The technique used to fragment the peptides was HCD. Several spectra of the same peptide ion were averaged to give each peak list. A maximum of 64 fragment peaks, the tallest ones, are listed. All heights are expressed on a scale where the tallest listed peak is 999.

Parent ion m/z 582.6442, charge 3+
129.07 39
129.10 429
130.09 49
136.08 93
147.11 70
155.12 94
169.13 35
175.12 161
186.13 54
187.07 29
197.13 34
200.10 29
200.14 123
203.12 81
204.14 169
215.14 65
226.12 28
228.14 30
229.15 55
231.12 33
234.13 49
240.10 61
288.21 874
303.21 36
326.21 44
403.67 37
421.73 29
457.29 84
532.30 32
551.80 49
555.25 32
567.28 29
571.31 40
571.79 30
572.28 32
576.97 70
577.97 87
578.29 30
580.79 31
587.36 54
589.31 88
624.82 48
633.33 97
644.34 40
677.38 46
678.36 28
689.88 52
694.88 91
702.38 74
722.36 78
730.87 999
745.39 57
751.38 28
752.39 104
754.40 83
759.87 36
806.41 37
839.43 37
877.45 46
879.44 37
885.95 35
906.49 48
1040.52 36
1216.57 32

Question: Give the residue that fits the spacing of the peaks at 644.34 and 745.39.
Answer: It works out to 101.05, which fits threonine (T) (residue mass 101.05).

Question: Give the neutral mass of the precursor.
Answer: From (m/z − 1.00728) × 3 we get 1744.911 Da.

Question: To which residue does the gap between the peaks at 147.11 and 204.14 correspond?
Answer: With a residue mass of 57.02, glycine (G) matches the gap of 57.03.

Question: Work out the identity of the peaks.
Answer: y1 +K at 147.11 | y2 +G at 204.14 | y3 +V at 303.21 | y7 at 587.36 | y8 +D at 702.38 | y12^2 at 551.80 | y13^2 +Y at 633.33 | b2 +E[-18.0106]Q at 240.10 | b5 +LKY at 644.34 | b6 +T at 745.39 | b14^2 at 722.36 | y1-H2O at 129.10 | y1-NH3 at 130.09 | y2-H2O at 186.13 | y13-NH3^2 at 624.82 | b10-NH3^2 at 571.79 | precursor-NH3^3 at 576.97 | imm. Y at 136.08 | b10-NH3^2 M+1 at 572.28

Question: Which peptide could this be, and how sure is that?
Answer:
  E[-18.0106]QLKYTGNKDAAAAVGK (99%)